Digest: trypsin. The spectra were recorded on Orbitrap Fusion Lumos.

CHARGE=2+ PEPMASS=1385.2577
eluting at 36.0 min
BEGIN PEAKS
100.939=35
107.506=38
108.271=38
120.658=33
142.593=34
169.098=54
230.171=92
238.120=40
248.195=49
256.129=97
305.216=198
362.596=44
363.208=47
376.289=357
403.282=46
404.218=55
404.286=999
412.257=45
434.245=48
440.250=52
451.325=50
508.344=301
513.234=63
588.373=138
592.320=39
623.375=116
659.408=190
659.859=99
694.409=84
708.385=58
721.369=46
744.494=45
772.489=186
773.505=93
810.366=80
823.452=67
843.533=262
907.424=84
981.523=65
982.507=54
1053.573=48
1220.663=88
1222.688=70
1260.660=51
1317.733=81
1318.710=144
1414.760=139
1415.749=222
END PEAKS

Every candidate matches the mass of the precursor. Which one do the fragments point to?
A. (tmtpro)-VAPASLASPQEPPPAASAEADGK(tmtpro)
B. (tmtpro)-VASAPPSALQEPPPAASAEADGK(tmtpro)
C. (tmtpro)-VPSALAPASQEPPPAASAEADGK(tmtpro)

Best fit: C
Matched b and y ions stand at 10 for A, 9 for B and 13 for C.

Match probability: 99%
Annotation: b1 at 404.286; a1 at 376.289; y2 at 508.344; b6 at 843.533; whole tag at 305.216; b4 at 659.408; b5 at 772.489; y12 at 1414.760; b3 at 588.373; y3 at 623.375; PSA internal at 256.129; y10 at 1220.663; y4 at 694.409; y5 at 823.452; y7 at 981.523; PASQE internal at 513.234; AP internal at 169.098; y1 at 451.325; PPPAA internal at 434.245; PPPA internal at 363.208; a5 at 744.494; PSA-H2O internal at 238.120